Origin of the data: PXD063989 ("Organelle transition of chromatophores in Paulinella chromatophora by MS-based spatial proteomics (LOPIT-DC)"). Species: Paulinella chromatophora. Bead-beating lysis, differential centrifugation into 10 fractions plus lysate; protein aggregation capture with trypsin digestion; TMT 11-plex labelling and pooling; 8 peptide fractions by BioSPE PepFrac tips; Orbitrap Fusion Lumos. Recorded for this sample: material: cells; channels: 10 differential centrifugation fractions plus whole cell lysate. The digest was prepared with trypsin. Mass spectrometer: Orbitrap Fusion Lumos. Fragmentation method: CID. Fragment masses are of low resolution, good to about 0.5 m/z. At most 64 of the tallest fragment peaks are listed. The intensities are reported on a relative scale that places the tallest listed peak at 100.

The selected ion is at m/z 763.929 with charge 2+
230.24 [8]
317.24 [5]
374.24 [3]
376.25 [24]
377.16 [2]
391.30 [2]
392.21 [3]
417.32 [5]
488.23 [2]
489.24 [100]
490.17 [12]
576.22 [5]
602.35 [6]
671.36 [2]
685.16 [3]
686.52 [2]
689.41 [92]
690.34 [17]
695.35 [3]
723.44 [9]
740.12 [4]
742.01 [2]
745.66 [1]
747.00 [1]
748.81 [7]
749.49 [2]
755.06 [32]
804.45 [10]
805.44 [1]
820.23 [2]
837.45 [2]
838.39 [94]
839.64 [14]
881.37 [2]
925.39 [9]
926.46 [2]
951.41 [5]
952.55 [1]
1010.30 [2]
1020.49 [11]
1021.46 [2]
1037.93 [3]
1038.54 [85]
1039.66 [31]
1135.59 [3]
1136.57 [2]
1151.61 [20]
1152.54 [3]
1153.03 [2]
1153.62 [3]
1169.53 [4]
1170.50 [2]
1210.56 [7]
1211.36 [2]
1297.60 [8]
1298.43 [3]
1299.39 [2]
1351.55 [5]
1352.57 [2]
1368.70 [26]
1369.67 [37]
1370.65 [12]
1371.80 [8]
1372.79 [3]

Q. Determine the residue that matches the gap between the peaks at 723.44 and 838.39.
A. Taking the difference yields 114.95, in agreement with aspartate (D), residue mass 115.03.

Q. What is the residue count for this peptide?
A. 10 amino acid residues.

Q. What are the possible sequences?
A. (+229.16)-SGDSFDSILK(+229.16), secure, 99%

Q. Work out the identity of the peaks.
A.
- y1 +K(+229.16), 376.25
- y3 +IL, 602.35
- y4 +S, 689.41
- y5 +D, 804.45
- y6 +F, 951.41
- y7 +S, 1038.54
- y8 +D, 1153.62
- y9 +G, 1210.56
- b1 +(+229.16)-S, 317.24
- b2 +G, 374.24
- b4 +DS, 576.22
- b5 +F, 723.44
- b6 +D, 838.39
- b7 +S, 925.39
- b9 +IL, 1151.61
- y4-H2O, 671.36
- y8-H2O, 1135.59
- b8-H2O, 1020.49
- a5, 695.35
- b3 or y2, 489.24
- p-H2O²⁺, 755.06
- y1+i, 377.16
- y4+i, 690.34
- y5+i, 805.44
- b7+i, 926.46
- y6+i, 952.55
- b8-H2O+i, 1021.46
- y7+i, 1039.66
- b9+i, 1152.54
- y9+i, 1211.36

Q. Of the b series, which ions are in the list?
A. b1, b2, b4, b5, b6, b7 and b9.

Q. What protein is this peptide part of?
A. Putative inner membrane protein translocase component YidC (PCC_0728, B1X5C4), residues 184 to 193.

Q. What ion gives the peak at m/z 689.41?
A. m/z 689.41 is y4: the last 4 residues (SILK), charge 1+.

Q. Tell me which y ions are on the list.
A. y1, y3, y4, y5, y6, y7, y8 and y9.